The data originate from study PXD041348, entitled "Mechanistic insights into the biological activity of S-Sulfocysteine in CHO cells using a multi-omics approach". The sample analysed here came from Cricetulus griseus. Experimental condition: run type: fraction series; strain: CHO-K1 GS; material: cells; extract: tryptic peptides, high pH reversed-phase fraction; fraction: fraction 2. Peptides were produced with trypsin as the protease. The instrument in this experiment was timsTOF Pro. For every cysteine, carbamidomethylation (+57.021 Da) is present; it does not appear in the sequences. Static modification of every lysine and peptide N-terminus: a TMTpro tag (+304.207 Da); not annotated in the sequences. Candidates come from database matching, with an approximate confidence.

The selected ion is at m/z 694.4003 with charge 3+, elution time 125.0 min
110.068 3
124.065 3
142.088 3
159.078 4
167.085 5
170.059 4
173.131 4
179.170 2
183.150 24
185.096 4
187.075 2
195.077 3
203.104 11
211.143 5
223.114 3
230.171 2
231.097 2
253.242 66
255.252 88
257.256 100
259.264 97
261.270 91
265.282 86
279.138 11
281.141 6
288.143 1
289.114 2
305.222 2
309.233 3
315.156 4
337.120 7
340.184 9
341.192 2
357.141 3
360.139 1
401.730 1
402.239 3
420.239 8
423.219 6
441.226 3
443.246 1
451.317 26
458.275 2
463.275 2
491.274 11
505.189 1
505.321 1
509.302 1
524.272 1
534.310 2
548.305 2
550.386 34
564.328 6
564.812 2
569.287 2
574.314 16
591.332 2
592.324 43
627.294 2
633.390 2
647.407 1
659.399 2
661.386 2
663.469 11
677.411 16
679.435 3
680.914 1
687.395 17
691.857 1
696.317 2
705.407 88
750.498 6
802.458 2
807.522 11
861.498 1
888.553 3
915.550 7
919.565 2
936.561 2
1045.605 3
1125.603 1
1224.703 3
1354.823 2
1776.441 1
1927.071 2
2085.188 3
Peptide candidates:
1) DATLPLETEGSLVK 99%
Calculated monoisotopic mass: 2080.1913 Da
Mass error: -5.9 ppm
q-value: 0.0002
Assignments: {"internal PLE": 340.184, "internal ETE": 360.139, "b1": 420.239, "y1": 451.317, "b2": 491.274, "y2": 550.386, "a3": 564.328, "b3-H2O": 574.314, "b3": 592.324, "internal PLETEG": 627.294, "y3": 663.469, "a4": 677.411, "b4-H2O": 687.395, "b4": 705.407, "y4": 750.498, "b5": 802.458, "y5": 807.522, "b6": 915.550, "y6": 936.561}